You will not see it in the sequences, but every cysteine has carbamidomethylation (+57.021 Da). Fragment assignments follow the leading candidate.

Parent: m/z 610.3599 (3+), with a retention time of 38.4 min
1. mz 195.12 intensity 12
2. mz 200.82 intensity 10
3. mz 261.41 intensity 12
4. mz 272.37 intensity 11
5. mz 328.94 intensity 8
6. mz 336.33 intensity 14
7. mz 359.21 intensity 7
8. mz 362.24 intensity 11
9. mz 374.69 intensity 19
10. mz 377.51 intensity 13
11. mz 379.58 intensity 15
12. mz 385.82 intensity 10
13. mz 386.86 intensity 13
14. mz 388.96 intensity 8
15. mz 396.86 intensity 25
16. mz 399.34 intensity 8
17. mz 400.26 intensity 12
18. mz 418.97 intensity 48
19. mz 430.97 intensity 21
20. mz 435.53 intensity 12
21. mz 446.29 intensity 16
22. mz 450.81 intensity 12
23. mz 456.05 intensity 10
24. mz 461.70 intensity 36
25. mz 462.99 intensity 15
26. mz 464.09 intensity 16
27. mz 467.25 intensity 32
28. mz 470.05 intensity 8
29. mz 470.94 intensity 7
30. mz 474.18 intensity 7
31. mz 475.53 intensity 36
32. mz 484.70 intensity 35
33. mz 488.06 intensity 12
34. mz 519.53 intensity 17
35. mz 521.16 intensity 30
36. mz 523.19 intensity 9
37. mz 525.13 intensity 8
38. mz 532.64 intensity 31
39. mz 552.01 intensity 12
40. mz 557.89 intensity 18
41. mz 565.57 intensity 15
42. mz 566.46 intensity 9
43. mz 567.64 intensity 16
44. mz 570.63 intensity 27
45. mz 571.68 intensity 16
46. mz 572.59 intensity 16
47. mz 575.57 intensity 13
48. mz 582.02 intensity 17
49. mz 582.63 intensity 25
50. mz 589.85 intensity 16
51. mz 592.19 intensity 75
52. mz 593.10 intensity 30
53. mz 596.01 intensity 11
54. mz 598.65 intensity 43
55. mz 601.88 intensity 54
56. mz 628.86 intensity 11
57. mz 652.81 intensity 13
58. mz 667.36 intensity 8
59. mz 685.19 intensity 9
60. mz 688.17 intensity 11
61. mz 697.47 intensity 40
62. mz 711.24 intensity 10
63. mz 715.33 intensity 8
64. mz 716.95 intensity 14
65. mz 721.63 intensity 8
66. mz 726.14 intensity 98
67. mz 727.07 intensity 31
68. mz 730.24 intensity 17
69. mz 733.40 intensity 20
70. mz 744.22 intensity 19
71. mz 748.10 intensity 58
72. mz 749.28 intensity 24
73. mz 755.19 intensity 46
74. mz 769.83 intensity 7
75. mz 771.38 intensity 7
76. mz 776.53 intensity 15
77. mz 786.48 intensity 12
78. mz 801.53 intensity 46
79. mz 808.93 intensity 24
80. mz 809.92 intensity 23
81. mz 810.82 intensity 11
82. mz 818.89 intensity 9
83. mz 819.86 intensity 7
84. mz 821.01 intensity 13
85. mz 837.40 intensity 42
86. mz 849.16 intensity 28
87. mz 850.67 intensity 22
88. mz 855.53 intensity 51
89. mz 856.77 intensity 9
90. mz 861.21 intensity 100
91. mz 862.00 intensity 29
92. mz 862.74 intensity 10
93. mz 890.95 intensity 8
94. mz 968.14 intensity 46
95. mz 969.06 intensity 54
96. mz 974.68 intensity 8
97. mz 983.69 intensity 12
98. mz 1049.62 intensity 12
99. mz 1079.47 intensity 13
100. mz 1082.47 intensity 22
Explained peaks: 855.53 = b8, 801.53 = y15++, 697.47 = b6, 475.53 = y4, 484.70 = b9++, 744.22 = y14++, 488.06 = y9++, 362.24 = y3, 974.68 = y9
ID: NIDRVVGTIIGSEISKK (0.99)
Mods: none
Theoretical neutral mass: 1828.0418 Da
Precursor mass error: +8.8 ppm
Explained intensity: 12%
Bonds covered: 7 of 16
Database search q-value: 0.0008
Source protein: Glutamate synthase (NADH) large subunit (C8U37_10539, A0A2T5IMV9)
Position in protein: 1268-1284
Species: Trichococcus patagoniensis
Neutral mass: 1828.058 Da

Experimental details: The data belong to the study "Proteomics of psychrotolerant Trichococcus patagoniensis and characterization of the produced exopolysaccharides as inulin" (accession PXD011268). Sample source (organism): Trichococcus patagoniensis. The sample: strain: DSM 18806T; material: cells; treatment: growth at 30 °C; extract: French press lysate, in-gel tryptic digest; fraction: gel slice b. Enzymatic digestion was performed using trypsin. The peptide ions were fragmented by CID; the mass spectrometer was LTQ Orbitrap. Expect fragment mass errors of up to 0.5 m/z.